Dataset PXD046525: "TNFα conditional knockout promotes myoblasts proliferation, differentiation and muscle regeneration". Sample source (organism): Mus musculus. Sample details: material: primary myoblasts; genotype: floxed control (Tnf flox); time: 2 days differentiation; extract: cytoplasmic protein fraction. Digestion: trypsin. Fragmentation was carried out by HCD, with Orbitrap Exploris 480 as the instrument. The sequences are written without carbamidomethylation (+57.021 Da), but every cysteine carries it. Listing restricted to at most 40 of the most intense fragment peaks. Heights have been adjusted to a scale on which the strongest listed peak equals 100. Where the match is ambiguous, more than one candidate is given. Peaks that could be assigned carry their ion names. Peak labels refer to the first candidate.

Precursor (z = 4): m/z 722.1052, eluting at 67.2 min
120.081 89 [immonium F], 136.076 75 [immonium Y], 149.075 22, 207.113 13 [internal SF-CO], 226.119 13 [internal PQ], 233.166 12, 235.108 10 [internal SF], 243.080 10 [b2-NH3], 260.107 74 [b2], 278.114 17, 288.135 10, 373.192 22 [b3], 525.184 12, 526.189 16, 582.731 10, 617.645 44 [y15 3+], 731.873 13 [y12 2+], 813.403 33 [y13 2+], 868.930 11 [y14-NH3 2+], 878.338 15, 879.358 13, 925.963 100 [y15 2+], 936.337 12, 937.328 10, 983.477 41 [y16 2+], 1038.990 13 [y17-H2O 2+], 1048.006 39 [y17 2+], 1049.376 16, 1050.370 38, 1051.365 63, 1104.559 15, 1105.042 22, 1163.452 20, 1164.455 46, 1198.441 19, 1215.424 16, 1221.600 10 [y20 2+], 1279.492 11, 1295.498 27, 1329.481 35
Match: MQLASFLEDPQYQDQHSLHTEVIR [0.90]
Molecular formula: C126H193N35O41S
Theoretical neutral mass: 2884.3814 Da
Precursor mass error: +3.6 ppm
Intensity explained: 56%
Organism: Mus musculus
Measured neutral mass: 2884.392 Da